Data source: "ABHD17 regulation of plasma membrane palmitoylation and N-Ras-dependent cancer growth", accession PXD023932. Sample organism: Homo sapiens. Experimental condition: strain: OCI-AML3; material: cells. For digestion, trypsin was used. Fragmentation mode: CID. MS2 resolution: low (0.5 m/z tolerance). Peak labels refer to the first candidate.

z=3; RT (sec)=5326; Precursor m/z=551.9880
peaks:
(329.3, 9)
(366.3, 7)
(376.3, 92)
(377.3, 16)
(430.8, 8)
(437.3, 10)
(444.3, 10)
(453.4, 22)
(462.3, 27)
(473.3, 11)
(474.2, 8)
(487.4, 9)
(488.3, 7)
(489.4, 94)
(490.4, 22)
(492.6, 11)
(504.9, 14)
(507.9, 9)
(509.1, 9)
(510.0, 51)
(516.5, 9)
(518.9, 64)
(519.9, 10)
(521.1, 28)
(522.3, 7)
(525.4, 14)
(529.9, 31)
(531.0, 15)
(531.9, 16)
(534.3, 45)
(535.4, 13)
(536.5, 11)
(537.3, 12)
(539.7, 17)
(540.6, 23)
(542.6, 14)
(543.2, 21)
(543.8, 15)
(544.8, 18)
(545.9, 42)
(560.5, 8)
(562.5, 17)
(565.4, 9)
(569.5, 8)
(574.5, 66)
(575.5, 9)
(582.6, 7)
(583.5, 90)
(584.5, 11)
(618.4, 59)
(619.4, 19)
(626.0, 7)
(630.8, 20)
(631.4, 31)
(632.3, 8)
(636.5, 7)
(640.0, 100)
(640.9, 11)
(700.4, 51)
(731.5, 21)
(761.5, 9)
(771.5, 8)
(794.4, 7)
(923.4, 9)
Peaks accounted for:
b9^2	640.0
y2	489.4
y1	376.3
b8^2	583.5
b8-H2O^2	574.5
b7^2	518.9
y3	618.4
y7^2	510.0
p-H2O^3	545.9
b6^2	462.3
b6-H2O^2	453.4
y2 iso1	490.4
y4	731.5
y3 iso1	619.4
y1 iso1	377.3
b6	923.4
y5^2	430.8
b3	636.5
y4^2	366.3
b5	794.4
Putative peptide: YK[+229.1629]DGTELELK[+229.1629]
Assignment confidence: very strong, 99%
Lower-ranked matches: n/a
PTMs: a TMT 6/10/11-plex tag on K2 and a TMT 6/10/11-plex tag on K10; Monoisotopic mass: 1652.9391 Da; Intensity explained: 56%; Cleavages seen: 6 of 9; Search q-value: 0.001; Organism: Homo sapiens